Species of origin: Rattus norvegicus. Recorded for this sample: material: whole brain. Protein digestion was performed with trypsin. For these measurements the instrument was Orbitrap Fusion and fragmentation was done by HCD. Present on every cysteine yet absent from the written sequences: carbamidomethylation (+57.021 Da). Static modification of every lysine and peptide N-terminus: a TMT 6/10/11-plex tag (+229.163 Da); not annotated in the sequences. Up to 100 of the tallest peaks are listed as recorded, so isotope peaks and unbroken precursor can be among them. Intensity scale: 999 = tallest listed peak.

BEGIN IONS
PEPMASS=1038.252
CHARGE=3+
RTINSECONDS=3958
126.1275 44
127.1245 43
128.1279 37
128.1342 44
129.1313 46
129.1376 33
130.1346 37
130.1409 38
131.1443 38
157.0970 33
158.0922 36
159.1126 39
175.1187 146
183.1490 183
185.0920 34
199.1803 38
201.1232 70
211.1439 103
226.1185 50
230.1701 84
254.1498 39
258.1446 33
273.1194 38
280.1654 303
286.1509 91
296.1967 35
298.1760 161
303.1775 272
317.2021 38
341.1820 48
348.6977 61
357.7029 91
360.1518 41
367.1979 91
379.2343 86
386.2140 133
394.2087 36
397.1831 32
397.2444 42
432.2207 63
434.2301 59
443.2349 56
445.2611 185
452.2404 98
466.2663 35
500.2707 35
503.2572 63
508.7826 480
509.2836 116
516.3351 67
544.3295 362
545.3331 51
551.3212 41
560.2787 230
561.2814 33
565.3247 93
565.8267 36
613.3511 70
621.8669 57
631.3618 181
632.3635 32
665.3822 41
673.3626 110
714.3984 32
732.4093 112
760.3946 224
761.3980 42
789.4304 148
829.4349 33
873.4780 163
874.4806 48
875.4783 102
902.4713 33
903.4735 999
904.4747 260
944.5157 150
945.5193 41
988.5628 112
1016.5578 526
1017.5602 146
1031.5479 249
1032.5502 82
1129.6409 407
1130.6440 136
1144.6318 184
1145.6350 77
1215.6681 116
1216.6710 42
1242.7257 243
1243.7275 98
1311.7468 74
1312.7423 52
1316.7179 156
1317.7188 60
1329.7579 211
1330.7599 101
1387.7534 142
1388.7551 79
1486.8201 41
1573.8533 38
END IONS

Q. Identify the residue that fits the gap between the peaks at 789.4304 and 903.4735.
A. Gap of 114.0431 observed, consistent with residue mass 114.0429 for asparagine (N).

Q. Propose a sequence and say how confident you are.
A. SGAVSTGNILLSPLSVATALSALSLGAEQR (confidence 99%)

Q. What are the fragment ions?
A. 126.1275 is tag reporter, 127.1245 is tag reporter, 128.1279 is tag reporter, 128.1342 is tag reporter, 129.1313 is tag reporter, 129.1376 is tag reporter, 130.1346 is tag reporter, 130.1409 is tag reporter, 131.1443 is tag reporter, 157.0970 is internal SP-CO, 158.0922 is y1-NH3, 175.1187 is y1, 183.1490 is internal PL-CO, 185.0920 is internal SP, 201.1232 is internal LS, 211.1439 is internal PL, 230.1701 is intact tag, 258.1446 is internal AVS, 273.1194 is internal TGN, 280.1654 is internal LSP-H2O, 286.1509 is y2-NH3, 298.1760 is internal LSP, 303.1775 is y2, 317.2021 is b1, 360.1518 is internal STGN, 397.2444 is internal PLSV, 432.2207 is y3, 445.2611 is b3, 503.2572 is y4, 516.3351 is a4, 544.3295 is b4, 545.3331 is b4 M+1, 560.2787 is y5, 561.2814 is y5 M+1, 613.3511 is b5-H2O, 631.3618 is b5, 632.3635 is b5 M+1, 673.3626 is y6, 714.3984 is b6-H2O, 732.4093 is b6, 760.3946 is y7, 761.3980 is y7 M+1, 789.4304 is b7, 873.4780 is y8, 874.4806 is y8 M+1, 875.4783 is a8, 903.4735 is b8, 904.4747 is b8 M+1, 944.5157 is y9, 945.5193 is y9 M+1, 988.5628 is a9, 1016.5578 is b9, 1017.5602 is b9 M+1, 1031.5479 is y10, 1032.5502 is y10 M+1, 1129.6409 is b10, 1130.6440 is b10 M+1, 1144.6318 is y11, 1145.6350 is y11 M+1, 1215.6681 is y12, 1216.6710 is y12 M+1, 1242.7257 is b11, 1243.7275 is b11 M+1, 1311.7468 is b12-H2O, 1312.7423 is b12-H2O M+1, 1316.7179 is y13, 1317.7188 is y13 M+1, 1329.7579 is b12, 1330.7599 is b12 M+1, 1387.7534 is y14, 1388.7551 is y14 M+1, 1486.8201 is y15, 1573.8533 is y16

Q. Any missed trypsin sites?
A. Missed cleavages: none.

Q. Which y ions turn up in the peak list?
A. y1, y2, y3, y4, y5, y6, y7, y8, y9, y10, y11, y12, y13, y14, y15 and y16.

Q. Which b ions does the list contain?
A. b1, b3, b4, b5, b6, b7, b8, b9, b10, b11 and b12.